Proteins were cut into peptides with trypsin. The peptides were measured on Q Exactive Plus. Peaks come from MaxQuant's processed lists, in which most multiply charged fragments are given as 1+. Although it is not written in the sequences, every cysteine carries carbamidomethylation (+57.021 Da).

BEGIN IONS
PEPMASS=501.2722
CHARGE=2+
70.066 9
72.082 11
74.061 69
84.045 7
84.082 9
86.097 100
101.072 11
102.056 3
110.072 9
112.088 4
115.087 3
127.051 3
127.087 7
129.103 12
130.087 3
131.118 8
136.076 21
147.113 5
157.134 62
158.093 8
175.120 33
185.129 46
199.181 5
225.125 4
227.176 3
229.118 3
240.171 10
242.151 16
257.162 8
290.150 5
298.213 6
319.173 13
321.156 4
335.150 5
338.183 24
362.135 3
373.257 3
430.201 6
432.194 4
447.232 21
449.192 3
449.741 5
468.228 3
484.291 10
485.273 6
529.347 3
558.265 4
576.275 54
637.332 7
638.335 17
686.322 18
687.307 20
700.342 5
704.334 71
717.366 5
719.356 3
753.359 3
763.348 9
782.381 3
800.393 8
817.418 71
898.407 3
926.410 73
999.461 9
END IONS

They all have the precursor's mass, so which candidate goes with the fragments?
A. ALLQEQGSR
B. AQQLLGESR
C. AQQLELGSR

Answer: A (ALLQEQGSR). Matches (b and y ions) = 8 for A, 1 for B and 2 for C.

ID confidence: high, 99%
Peak annotations: {"L/I immonium": 86.097, "y7+": 817.418, "y6+": 704.334, "a2+": 157.134, "y5+": 576.275, "b2+": 185.129, "y1+": 175.120, "y4+": 447.232, "y6-NH3+": 687.307, "y6-H2O+": 686.322, "int LQ": 242.151, "y3+": 319.173, "Q immonium": 101.072, "y1-NH3+": 158.093, "y7-NH3+": 800.393, "E-H2O immonium": 84.045, "y4-NH3+": 430.201, "b3+": 298.213, "int LL-CO": 199.181, "y5-H2O+": 558.265, "R-NH3 immonium": 112.088, "int LL": 227.176, "E immonium": 102.056}